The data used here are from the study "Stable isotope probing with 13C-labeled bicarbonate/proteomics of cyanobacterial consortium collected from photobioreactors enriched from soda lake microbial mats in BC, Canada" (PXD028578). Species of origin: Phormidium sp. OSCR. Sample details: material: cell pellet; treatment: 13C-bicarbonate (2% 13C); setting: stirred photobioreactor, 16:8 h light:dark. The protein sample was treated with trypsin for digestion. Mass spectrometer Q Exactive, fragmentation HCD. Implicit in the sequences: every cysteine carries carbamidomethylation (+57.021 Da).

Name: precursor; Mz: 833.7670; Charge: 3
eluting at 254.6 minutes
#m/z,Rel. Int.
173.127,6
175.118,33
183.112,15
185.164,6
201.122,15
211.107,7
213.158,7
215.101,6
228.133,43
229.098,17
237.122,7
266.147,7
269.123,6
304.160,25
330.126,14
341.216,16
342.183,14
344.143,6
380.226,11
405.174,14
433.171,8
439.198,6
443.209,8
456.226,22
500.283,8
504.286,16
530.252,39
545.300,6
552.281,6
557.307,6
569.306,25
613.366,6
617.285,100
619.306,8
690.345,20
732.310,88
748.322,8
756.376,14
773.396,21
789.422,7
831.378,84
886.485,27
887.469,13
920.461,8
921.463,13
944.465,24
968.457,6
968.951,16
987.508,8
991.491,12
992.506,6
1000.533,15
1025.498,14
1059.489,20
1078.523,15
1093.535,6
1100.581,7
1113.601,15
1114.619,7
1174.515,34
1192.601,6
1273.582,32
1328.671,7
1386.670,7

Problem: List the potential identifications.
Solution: {"LNPMIGFLNLLVDDIVDSPEER": "very high"}

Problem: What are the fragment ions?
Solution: y1 (175.12) | internal-LV-CO (185.16) | b2-NH3 (211.11) | internal-LV (213.16) | internal-VD (215.10) | b2 (228.13) | internal-PM (229.10) | y2 (304.16) | internal-VDD (330.13) | internal-LNL (341.22) | internal-PMI (342.18) | internal-DDI (344.14) | b4-NH3 (439.20) | internal-LVDD (443.21) | b4 (456.23) | y4 (530.25) | b5-NH3 (552.28) | b5 (569.31) | y5 (617.29) | y6 (732.31) | b7-NH3 (756.38) | b7 (773.40) | y7 (831.38) | b8 (886.49) | y8 (944.47) | y9 (1059.49) | b10 (1113.60) | y10 (1174.52) | y11 (1273.58) | y12 (1386.67)

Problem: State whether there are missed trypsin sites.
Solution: No site was missed.

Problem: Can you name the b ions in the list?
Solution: b2, b4, b5, b7, b8 and b10.